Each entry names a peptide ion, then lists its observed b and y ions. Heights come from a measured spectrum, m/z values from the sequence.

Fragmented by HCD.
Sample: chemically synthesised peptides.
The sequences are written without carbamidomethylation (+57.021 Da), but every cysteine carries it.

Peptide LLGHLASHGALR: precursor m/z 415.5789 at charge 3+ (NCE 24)
-----
175.119 : 2 y1
227.175 : 10 b2
277.164 : 5 y5 2+
284.197 : 1 b3
288.203 : 1 y2
320.680 : 3 y6 2+
356.198 : 4 y7 2+
359.240 : 2 y3
412.741 : 14 y8 2+
415.238 : 2 b8 2+
416.262 : 20 y4
421.256 : 3 b4
443.748 : 1 b9 2+
479.267 : 1 b10 2+
481.270 : 13 y9 2+
509.781 : 100 y10 2+
534.340 : 1 b5
553.320 : 4 y5
566.323 : 33 y11 2+
605.377 : 1 b6
640.353 : 8 y6
692.409 : 2 b7
711.390 : 17 y7
824.474 : 14 y8
957.526 : 1 b10
-----

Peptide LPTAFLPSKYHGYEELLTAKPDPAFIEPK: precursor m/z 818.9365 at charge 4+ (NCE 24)
-----
147.113 : 2 y1
211.144 : 35 b2
244.166 : 88 y2
312.192 : 18 b3
373.208 : 6 y3
383.229 : 23 b4
401.229 : 4 y7 2+
486.292 : 2 y4
507.269 : 18 y9 2+
530.297 : 31 b5
571.316 : 9 y10 2+
606.835 : 4 y11 2+
628.345 : 18 b11 2+
633.361 : 3 y5
643.381 : 34 b6
656.856 : 5 b12 2+
657.359 : 11 y12 2+
687.695 : 3 b18 3+
704.398 : 2 y6
713.901 : 6 y13 2+
719.041 : 9 y19 3+
738.388 : 6 b13 2+
770.443 : 7 y14 2+
773.395 : 6 y20 3+
786.423 : 12 b21 3+
801.451 : 61 y7
802.909 : 7 b14 2+
816.093 : 3 y21 3+
824.765 : 37 b22 3+
827.466 : 3 b8
834.964 : 6 y15 2+
845.104 : 3 y22 3+
867.430 : 16 b15 2+
877.455 : 86 y23 3+
880.795 : 4 b24 3+
899.485 : 10 y16 2+
915.150 : 33 y24 3+
916.477 : 9 y8
923.972 : 22 b16 2+
929.818 : 14 b25 3+
955.561 : 3 b9
964.172 : 53 y25 3+
967.513 : 9 b26 3+
980.514 : 19 b17 2+
981.017 : 27 y17 2+
987.851 : 28 y26 3+
1009.528 : 30 y18 2+
1010.527 : 34 b27 3+
1013.530 : 100 y9
1021.534 : 66 y27 3+
1031.038 : 13 b18 2+
1053.885 : 16 y28 3+
1066.557 : 23 b19 2+
1078.057 : 6 y19 2+
1118.625 : 3 b10
1130.604 : 8 b20 2+
1141.625 : 4 y10
1159.589 : 3 y20 2+
1212.662 : 3 y11
1313.710 : 2 y12
1315.679 : 6 y23 2+
1394.223 : 2 b25 2+
-----

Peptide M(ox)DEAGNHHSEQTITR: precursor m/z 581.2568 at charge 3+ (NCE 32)
-----
175.119 : 18 y1
263.070 : 43 b2
392.112 : 30 b3
486.249 : 31 y8 2+
490.298 : 20 y4
554.778 : 23 y9 2+
618.357 : 14 y5
640.311 : 56 y11 2+
675.829 : 100 y12 2+
740.350 : 80 y13 2+
747.400 : 22 y6
797.864 : 74 y14 2+
834.432 : 56 y7
971.490 : 20 y8
-----

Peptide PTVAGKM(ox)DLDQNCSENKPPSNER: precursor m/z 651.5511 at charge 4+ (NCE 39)
-----
175.119 : 10 y1
199.108 : 17 b2
298.176 : 6 b3
301.648 : 4 y5 2+
350.175 : 22 y6 2+
369.213 : 3 b4
408.700 : 2 b8 2+
418.204 : 2 y3
505.237 : 6 y4
554.330 : 2 b6
579.281 : 3 y10 2+
602.289 : 32 y5
659.296 : 3 y11 2+
699.342 : 100 y6
716.318 : 4 y12 2+
780.347 : 2 y13 2+
816.392 : 2 b8
827.437 : 6 y7
837.860 : 4 y14 2+
894.402 : 3 y15 2+
941.480 : 6 y8
1070.522 : 3 y9
1157.555 : 3 y10
-----

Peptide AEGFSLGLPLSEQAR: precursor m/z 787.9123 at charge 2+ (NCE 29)
-----
175.119 : 3 y1
201.087 : 11 b2
246.156 : 2 y2
258.108 : 18 b3
374.215 : 4 y3
400.717 : 2 y7 2+
405.177 : 3 b4
457.259 : 1 y8 2+
492.209 : 3 b5
503.257 : 3 y4
585.828 : 1 y11 2+
590.289 : 6 y5
605.293 : 2 b6
659.362 : 1 y12 2+
662.314 : 3 b7
687.872 : 1 y13 2+
703.373 : 2 y6
775.398 : 3 b8
800.426 : 100 y7
872.451 : 1 b9
913.510 : 10 y8
970.532 : 46 y9
985.535 : 1 b10
1083.616 : 12 y10
1170.648 : 17 y11
1317.716 : 1 y12
1374.738 : 2 y13
-----